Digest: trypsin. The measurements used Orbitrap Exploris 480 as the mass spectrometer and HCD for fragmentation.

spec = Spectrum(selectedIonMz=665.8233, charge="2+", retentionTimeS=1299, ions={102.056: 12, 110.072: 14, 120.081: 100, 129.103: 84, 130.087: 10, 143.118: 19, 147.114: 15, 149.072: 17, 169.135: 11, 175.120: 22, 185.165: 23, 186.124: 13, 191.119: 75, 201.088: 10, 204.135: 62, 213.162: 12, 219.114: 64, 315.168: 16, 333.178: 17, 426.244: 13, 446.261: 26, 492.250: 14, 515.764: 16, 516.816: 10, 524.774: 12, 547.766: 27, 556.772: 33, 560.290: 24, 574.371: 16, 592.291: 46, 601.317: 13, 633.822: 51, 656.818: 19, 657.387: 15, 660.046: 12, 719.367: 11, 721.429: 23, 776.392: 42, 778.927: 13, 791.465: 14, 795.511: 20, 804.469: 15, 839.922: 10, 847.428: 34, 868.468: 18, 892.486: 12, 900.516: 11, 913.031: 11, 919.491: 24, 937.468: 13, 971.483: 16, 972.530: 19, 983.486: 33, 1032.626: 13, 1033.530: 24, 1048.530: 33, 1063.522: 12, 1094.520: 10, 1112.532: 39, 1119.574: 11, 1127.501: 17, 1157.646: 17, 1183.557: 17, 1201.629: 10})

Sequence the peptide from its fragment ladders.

The precursor ion at m/z 665.8233 carries charge 2+, so its neutral mass is 1329.632 Da.

y ladder (C-terminus first), start = water + proton (19.018):
y1 147.114: +128.096 = K
y2 204.135: +57.021 = G
y3 333.178: +129.043 = E
y4 446.261: +113.083 = L/I
y6 721.429: +275.168 = a gap that may be F + K (this step gives no order)
y7 868.468: +147.039 = M(+15.99)
y8 983.486: +115.018 = D
y9 1112.532: +129.046 = E
y10 1183.557: +71.025 = A
From the last y ion to the intact peptide (MH+): 147.08 = F

b ions: N-terminus first, starting mass one proton (1.007):
b2 219.114: +218.107 = a gap that may be A + F (this step gives no order)
b 1127.501: +908.387 = a gap, left open
From the last b ion to the whole peptide (MH+ - H2O): 185.13 = a gap that may be G + K (this step gives no order)

That gives FAEDM[Oxidation]{275.168}LEGK; these steps do not settle the rest. Each L may be isoleucine.

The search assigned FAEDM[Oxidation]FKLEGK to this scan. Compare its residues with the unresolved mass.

Gap 275.168 -> FK (275.163)
Calculated mass 1329.627 Da; observed 1329.632 Da.

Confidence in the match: 0.99
Assigned peaks: y1 +K = 147.114; y2 +G = 204.135; y3 +E = 333.178; y4 +L = 446.261; y6 +FK = 721.429; y7 +M[Oxidation] = 868.468; y8 +D = 983.486; y8++ = 492.250; y9 +E = 1112.532; y9++ = 556.772; y10 +A = 1183.557; y10++ = 592.291; b2 +FA = 219.114; b9 = 1127.501; y1-H2O = 129.103; y1-NH3 = 130.087; y2-H2O = 186.124; y3-H2O = 315.168; y7-CH4SO = 804.469; y8-CH4SO = 919.491; y9-CH4SO = 1048.530; y9-H2O = 1094.520; y9-CH4SO++ = 524.774; y9-H2O++ = 547.766; y10-CH4SO = 1119.574; y10-CH4SO++ = 560.290; a2 = 191.119; prec-CH4SO++ = 633.822; prec-H2O++ = 656.818; internal AE = 201.088; immonium E = 102.056; immonium F = 120.081